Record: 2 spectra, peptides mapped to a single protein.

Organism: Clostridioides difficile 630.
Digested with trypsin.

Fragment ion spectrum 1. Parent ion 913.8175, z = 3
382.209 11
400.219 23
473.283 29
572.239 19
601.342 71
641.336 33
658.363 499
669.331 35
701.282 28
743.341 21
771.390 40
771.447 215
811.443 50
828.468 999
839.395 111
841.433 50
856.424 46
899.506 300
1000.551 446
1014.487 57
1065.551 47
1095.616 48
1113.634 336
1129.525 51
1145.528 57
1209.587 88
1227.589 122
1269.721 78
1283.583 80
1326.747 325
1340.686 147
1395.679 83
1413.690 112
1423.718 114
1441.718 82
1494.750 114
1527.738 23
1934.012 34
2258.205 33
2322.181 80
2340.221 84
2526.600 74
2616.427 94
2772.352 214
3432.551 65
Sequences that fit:
#1 ANITPDMIDESLLGGVLTAGLGQNIAR (confidence 0.99)
Matched peaks:
473.283 → y4+
601.342 → y5+
658.363 → y6+
771.447 → y7+
828.468 → y8+
899.506 → y9+
1000.551 → y10+
1113.634 → y11+
1269.721 → y13+
1326.747 → y14+
2340.221 → y23+
400.219 → b4+
743.341 → b7+
856.424 → b8+
1413.690 → b13+
1527.738 → b15+
641.336 → y6-NH3+
811.443 → y8-NH3+
382.209 → b4-H2O+
839.395 → b8-NH3+
1283.583 → b12-NH3+
1395.679 → b13-H2O+
572.239 → int PDMID
701.282 → int PDMIDE

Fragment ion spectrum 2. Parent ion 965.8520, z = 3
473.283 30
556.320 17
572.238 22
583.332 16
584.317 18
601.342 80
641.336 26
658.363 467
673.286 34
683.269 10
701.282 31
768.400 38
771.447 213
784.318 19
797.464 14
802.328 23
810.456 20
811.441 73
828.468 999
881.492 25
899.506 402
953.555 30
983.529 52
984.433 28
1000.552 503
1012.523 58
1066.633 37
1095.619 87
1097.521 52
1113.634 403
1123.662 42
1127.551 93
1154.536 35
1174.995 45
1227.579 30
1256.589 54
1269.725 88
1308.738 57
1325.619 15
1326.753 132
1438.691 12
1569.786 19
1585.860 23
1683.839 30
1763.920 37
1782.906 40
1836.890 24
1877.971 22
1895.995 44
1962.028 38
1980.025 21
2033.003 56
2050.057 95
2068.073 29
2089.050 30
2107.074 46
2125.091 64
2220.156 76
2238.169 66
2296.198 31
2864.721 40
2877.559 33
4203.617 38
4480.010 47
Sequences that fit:
#1 RANITPDMIDESLLGGVLTAGLGQNIAR (confidence 0.99)
Matched peaks:
473.283 → y4+
601.342 → y5+
658.363 → y6+
771.447 → y7+
828.468 → y8+
899.506 → y9+
1000.552 → y10+
1113.634 → y11+
1269.725 → y13+
1326.753 → y14+
556.320 → b5+
768.400 → b7+
1012.523 → b9+
1127.551 → b10+
1256.589 → b11+
1569.786 → b14+
1683.839 → b16+
1782.906 → b17+
1895.995 → b18+
2068.073 → b20+
2125.091 → b21+
2238.169 → b22+
584.317 → y5-NH3+
641.336 → y6-NH3+
811.441 → y8-NH3+
983.529 → y10-NH3+
1095.619 → y11-H2O+
1308.738 → y14-H2O+
1325.619 → b12-H2O+
1438.691 → b13-H2O+
1877.971 → b18-H2O+
1980.025 → b19-NH3+
2050.057 → b20-H2O+
2107.074 → b21-H2O+
2220.156 → b22-H2O+
572.238 → int PDMID
701.282 → int PDMIDE

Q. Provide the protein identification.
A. Acetyl-CoA acetyltransferase (thlA, Q18AR0).

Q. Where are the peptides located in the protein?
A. RANITPDMIDESLLGGVLTAGLGQNIAR (40-67), ANITPDMIDESLLGGVLTAGLGQNIAR (41-67).

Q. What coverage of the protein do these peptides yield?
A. Coverage by residue: 28 of 391 (7%).